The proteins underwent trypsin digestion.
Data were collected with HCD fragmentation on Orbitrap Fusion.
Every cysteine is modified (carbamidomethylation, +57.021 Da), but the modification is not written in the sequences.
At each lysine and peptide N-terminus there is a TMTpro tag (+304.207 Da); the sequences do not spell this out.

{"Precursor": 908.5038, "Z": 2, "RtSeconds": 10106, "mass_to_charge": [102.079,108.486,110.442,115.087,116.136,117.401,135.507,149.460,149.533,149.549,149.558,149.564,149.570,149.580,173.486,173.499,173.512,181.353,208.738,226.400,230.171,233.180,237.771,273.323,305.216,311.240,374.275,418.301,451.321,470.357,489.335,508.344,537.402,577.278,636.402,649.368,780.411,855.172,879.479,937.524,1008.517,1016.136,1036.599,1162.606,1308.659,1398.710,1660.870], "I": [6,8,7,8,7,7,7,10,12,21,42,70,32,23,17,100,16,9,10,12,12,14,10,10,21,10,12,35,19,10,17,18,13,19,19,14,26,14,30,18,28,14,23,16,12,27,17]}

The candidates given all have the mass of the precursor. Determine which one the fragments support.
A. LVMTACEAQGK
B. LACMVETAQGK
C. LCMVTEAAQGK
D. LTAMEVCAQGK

Selected: B, LACMVETAQGK. b and y ions with a match: 6 for A, 13 for B, 6 for C and 6 for D.

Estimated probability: 99%
What each peak is:
* 418.30 = b1+
* 879.48 = b5+
* 1008.52 = b6+
* 1398.71 = y10+
* 780.41 = b4+
* 1036.60 = y7+
* 305.22 = tag ion
* 451.32 = y1+
* 636.40 = y3+
* 937.52 = y6+
* 508.34 = y2+
* 489.34 = b2+
* 1162.61 = b8-H2O+
* 649.37 = b3+
* 1308.66 = b9+